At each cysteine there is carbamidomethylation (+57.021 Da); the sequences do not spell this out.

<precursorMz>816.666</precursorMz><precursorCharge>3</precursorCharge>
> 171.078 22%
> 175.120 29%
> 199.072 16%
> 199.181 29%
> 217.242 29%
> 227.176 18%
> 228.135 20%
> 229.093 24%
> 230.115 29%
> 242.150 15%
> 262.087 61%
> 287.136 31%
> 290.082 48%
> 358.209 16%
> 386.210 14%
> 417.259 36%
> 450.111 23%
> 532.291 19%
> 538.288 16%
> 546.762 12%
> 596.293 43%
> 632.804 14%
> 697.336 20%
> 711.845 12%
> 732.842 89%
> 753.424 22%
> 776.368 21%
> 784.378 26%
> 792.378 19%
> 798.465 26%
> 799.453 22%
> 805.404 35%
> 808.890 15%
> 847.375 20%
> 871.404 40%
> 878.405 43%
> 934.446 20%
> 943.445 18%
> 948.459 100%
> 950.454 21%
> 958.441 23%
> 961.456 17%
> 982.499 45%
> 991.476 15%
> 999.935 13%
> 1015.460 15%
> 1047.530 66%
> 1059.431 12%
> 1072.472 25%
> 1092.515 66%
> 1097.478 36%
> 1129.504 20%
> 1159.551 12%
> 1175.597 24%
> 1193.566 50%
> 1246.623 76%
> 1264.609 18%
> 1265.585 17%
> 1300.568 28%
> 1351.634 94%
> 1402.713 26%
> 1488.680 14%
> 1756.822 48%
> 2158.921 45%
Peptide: CECNEGFEASATGTECIDNRK
ID confidence: 0.99
Modified residues: only the fixed ones
Monoisotopic mass: 2446.9788 Da
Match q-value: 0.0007
Peak assignments: 230.115 int(ASA), 262.087 a2, 290.082 b2, 417.259 y3, 450.111 b3, 532.291 y4, 546.762 y9++, 632.804 y11++, 711.845 y13++, 776.368 y14++, 805.404 y6, 878.405 y16++, 934.446 y7, 1092.515 y9, 1193.566 y10, 1264.609 y11, 1351.634 y12, 2158.921 y19

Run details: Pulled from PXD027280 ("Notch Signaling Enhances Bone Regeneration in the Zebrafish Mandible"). organism=Danio rerio. Protein digestion was performed with trypsin. What were the spectra measured on? Q Exactive HF. The peak lists were processed by MaxQuant, which moves fragments of known charge to their 1+ m/z.